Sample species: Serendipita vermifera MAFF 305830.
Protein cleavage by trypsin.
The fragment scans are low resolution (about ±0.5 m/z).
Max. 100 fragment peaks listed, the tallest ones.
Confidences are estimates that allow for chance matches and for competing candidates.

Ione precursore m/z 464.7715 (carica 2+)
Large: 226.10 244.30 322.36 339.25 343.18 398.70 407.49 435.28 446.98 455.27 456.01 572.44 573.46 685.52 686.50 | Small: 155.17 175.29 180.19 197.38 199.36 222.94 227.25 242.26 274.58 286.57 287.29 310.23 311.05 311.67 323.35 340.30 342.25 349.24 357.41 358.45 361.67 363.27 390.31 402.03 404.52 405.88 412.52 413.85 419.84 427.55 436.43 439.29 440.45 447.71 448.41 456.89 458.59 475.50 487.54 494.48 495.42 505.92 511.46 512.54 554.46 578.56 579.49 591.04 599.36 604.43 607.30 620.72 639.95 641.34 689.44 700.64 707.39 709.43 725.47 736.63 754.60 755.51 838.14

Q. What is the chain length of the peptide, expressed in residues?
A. 7 residues.

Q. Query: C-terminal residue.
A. R, that is, arginine.

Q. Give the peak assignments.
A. 175.29 is y1; 322.36 is y2; 435.28 is y3; 572.44 is y4; 685.52 is y5; 407.49 is y6²⁺; 244.30 is b2; 357.41 is b3; 494.48 is b4; 754.60 is b6; 339.25 is b3-H2O; 579.49 is a5; 456.01 is p-H2O²⁺; 358.45 is b3+i; 436.43 is y3+i; 495.42 is b4+i; 573.46 is y4+i; 686.50 is y5+i; 755.51 is b6+i

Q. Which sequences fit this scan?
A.
- DKLHLFR: 0.98

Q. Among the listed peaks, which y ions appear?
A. y1, y2, y3, y4, y5 and y6.

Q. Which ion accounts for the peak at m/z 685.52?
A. The signal at m/z 685.52 corresponds to y5, namely the last 5 residues (LHLFR), charge 1+.

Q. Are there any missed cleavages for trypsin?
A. The enzyme failed to cut after K2, giving a count of 1.